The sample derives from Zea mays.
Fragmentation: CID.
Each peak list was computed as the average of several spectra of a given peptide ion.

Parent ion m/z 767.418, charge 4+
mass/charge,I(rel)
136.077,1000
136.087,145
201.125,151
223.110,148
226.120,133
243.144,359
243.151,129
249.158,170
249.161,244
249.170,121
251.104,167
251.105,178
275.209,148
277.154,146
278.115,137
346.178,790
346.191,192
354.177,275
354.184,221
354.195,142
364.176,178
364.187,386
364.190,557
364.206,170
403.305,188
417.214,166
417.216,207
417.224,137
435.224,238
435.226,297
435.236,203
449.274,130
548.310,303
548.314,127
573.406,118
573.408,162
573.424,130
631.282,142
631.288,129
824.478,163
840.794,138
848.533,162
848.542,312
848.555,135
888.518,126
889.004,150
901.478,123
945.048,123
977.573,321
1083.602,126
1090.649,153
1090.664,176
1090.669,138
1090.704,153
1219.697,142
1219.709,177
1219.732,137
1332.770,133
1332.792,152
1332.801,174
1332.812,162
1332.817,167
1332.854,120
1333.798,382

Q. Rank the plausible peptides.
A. ISYIAPAGQYNLQDTVLELEFQGIKKK, probability 99%

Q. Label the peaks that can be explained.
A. imm. Y at 136.08 | b2 at 201.13 | internal PAG at 226.12 | y2 at 275.21 | b3-H2O at 346.18 | internal PAGQ at 354.18 | b3 at 364.19 | y3 at 403.31 | internal SYIA at 435.23 | b5 at 548.31 | y5 at 573.41 | internal PAGQYN at 631.29 | y14++ at 824.48 | y7 at 848.53 | y15++ at 888.52 | b9 at 901.48 | y16++ at 945.05 | y8 at 977.57 | y18++ at 1083.60 | y9 at 1090.66 | y10 at 1219.71 | y11 at 1332.79

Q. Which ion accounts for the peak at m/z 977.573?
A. Peak m/z 977.573 -> y8: the last 8 residues (EFQGIKKK), charge 1+.